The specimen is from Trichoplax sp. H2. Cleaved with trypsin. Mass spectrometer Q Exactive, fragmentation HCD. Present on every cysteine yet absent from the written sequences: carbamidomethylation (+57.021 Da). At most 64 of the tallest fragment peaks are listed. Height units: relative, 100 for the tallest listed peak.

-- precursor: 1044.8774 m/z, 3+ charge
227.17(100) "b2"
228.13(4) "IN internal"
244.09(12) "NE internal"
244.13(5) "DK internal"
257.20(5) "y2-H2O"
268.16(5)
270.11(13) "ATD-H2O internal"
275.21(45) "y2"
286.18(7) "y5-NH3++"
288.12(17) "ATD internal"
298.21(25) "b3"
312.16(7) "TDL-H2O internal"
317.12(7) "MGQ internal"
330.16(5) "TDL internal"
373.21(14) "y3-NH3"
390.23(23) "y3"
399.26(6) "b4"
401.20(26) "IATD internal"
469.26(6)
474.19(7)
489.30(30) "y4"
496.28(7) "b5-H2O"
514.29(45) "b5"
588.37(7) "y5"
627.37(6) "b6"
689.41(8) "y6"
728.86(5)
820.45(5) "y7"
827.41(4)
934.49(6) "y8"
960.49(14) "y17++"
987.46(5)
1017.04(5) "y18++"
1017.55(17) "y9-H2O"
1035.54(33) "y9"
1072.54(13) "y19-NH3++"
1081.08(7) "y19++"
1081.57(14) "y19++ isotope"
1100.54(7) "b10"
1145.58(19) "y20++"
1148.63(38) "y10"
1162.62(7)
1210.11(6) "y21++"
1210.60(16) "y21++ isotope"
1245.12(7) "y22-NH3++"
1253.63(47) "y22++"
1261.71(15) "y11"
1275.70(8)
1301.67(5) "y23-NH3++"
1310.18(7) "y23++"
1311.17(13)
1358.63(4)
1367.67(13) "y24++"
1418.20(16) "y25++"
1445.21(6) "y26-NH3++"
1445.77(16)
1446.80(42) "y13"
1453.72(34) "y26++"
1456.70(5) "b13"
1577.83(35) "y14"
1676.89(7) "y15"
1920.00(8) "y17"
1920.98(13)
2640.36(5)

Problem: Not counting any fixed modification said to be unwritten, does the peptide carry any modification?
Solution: Negative.

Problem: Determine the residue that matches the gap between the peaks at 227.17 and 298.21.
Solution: The residue matching the gap of 71.04 is alanine (A), residue mass 71.04.

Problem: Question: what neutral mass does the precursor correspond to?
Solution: (m/z − 1.00728) × 3 = 3131.610 Da.

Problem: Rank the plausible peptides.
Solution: {"IIATDLSEEQINEVMGQIITNMTVVDKK": "almost certain, 99%"}

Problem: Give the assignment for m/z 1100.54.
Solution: The identity of the m/z 1100.54 peak is b10: the first 10 residues (IIATDLSEEQ), charge 1+.